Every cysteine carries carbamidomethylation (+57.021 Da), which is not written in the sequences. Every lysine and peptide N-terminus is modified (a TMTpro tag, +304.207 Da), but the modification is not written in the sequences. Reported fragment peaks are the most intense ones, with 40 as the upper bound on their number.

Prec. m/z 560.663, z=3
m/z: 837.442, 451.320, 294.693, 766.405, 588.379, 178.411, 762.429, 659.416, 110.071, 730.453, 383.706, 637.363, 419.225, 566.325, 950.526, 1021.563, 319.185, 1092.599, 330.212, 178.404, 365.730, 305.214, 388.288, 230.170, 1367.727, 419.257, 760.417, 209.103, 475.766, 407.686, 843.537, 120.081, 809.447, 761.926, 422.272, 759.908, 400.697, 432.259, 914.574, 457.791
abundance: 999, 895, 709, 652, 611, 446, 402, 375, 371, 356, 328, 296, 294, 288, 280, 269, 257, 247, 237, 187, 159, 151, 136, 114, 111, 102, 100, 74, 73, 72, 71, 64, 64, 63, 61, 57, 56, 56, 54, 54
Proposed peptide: NFAEALAAHK [almost certain]
Mods: only the fixed ones
Elemental formula: C64[13C]14H124N16[15N]4O20
Monoisotopic mass: 1678.9652 Da
Intensity explained: 73%
Bonds covered: 9 of 9
Protein's organism: Homo sapiens
Order not fixed by the main ion series: none
Marked peaks:
imm. H 110.071
imm. F 120.081
int AH 209.103
y2 2+ 294.693
cleaved tag 305.214
y3 2+ 330.212
y4 2+ 365.730
b1 419.257
y5 2+ 422.272
y1 451.320
y6 2+ 457.791
b2 566.325
y2 588.379
b3 637.363
y3 659.416
y4 730.453
b4 766.405
a5 809.447
b5 837.442
y5 843.537
y6 914.574
b6 950.526
b7 1021.563
b8 1092.599

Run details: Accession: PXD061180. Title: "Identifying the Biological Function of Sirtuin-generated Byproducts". Taxonomy: Homo sapiens. Sample conditions: strain: HCT116; material: cell lysate; extract: soluble fraction after 48-58 °C heat gradient; multiplexed treatments: water control, O-acetyl-ADP-ribose, ADP-ribose, nicotinamide, NAD, AMP (1 mM each). Proteolysis was carried out with trypsin. The measurements used Orbitrap Fusion Lumos as the mass spectrometer and HCD for fragmentation.